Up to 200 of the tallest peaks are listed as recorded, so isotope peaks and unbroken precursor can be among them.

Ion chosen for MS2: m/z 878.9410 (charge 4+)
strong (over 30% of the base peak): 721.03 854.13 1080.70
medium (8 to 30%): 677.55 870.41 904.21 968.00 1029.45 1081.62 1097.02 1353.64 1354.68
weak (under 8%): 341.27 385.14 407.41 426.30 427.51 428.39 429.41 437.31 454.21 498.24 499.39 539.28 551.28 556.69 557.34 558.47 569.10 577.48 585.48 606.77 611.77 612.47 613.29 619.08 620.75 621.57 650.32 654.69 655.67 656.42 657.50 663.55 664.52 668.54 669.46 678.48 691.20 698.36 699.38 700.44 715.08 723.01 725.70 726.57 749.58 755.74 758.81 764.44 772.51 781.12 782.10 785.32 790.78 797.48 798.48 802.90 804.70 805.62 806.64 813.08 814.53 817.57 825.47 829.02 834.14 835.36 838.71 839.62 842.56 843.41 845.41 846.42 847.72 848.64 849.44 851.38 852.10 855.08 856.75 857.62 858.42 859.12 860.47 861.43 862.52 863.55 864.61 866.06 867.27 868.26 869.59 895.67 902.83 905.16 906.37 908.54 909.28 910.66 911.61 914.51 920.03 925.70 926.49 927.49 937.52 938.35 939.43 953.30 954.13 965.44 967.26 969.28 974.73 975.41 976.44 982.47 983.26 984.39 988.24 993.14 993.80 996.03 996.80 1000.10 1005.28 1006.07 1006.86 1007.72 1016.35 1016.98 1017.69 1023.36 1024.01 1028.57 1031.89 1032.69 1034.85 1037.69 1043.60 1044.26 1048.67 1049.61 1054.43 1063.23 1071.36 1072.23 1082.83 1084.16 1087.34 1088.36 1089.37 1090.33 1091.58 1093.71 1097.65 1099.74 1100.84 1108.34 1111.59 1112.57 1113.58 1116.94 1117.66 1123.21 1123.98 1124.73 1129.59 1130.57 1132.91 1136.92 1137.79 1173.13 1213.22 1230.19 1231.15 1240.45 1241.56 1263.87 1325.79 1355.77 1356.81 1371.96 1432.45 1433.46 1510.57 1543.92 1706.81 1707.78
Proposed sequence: no reliable match
Observed mass: 3511.735 Da

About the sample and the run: Species: Borreliella burgdorferi. Experimental condition: run type: fraction series; strain: B31-5A4; material: cell lysate; medium: BSK-II medium; extract: glycerol gradient 10-40% fraction; fraction: fraction 5. Peptides were produced with trypsin as the protease. Instrument: LTQ Orbitrap Velos; fragmentation: CID. The fragment scans are low resolution (about ±0.5 m/z).